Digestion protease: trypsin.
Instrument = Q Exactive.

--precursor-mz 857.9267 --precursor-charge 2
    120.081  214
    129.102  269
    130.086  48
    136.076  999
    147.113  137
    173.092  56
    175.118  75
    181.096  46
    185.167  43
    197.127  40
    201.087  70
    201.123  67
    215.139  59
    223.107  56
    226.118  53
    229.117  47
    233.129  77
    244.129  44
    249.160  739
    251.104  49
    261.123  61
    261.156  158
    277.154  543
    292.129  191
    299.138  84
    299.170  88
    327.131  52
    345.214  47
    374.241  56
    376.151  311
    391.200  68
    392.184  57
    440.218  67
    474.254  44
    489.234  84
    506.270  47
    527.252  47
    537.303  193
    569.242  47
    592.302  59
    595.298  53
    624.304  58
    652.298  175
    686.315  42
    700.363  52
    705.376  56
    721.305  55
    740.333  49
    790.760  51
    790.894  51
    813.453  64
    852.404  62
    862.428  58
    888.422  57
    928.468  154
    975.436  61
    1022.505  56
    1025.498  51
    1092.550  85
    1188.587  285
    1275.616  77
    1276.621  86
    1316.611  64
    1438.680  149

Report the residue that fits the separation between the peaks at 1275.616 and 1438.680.
The match is tyrosine (Y): gap 163.064, residue mass 163.063.

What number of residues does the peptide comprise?
It contains 13 residues.

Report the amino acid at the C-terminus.
Lysine, K.

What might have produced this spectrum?
* IYYSPYDLYYLNK, probability 90%

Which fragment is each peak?
y1 +K 147.113 | y2 +N 261.156 | y3 +L 374.241 | y4 +Y 537.303 | y5 +Y 700.363 | y6 +L 813.453 | y7 +D 928.468 | y9 +PY 1188.587 | y10 +S 1275.616 | y11 +Y 1438.680 | b2 +IY 277.154 | b3 +Y 440.218 | b4 +S 527.252 | b5 +P 624.304 | y1-H2O 129.102 | y1-NH3 130.086 | y2-NH3 244.129 | a2 249.160 | internal DL-CO 201.123 | internal YS-CO 223.107 | internal DL 229.117 | internal PY-CO 233.129 | internal YS 251.104 | internal PY 261.123 | internal PYD 376.151 | internal YLN 391.200 | internal YDL 392.184 | internal PYDL 489.234 | internal PYDLY 652.298 | imm(Y) 136.076 | y10 isotope 1276.621

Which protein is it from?
Large ribosomal subunit protein uL16m (MEDL_21705, A0A8S3RL38), residues 270 to 282.